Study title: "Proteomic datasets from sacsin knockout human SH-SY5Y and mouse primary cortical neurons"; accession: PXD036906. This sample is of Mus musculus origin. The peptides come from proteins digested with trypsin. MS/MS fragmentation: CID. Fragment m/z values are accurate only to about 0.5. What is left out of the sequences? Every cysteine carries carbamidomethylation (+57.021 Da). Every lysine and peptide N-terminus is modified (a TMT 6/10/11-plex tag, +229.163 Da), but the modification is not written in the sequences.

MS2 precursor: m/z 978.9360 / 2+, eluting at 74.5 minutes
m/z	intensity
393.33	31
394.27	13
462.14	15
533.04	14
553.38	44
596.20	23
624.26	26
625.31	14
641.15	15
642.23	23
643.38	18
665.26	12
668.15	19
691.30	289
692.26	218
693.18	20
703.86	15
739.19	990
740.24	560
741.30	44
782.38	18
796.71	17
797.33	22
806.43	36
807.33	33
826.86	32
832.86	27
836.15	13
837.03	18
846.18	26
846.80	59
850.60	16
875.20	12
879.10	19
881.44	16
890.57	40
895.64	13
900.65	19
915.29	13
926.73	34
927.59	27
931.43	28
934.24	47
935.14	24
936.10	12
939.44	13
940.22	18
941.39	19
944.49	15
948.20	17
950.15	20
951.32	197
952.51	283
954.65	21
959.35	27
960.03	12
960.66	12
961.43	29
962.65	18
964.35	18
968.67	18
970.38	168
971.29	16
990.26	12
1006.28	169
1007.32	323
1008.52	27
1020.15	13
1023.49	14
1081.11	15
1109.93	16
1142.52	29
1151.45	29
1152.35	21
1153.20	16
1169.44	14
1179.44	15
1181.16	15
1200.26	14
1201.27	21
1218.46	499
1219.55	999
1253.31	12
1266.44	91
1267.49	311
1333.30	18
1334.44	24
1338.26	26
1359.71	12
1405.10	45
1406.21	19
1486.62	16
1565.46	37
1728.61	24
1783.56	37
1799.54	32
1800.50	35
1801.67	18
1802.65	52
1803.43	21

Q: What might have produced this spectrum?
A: YCADPDAEDASNIMR
Probability: 0.99

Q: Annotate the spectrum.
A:
| m/z | ion |
|---|---|
| 739.19 | b4 |
| 740.24 | b4 isotope |
| 1218.46 | y11 |
| 691.30 | y6 |
| 951.32 | b6 |
| 1006.28 | y9 |
| 1266.44 | b9 |
| 553.38 | b2 |
| 806.43 | y7 |
| 393.33 | b1 |
| 1151.45 | b8 |
| 624.26 | b3 |
| 596.20 | a3 |
| 1152.35 | b8 isotope |

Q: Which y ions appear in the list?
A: y6, y7, y9 and y11.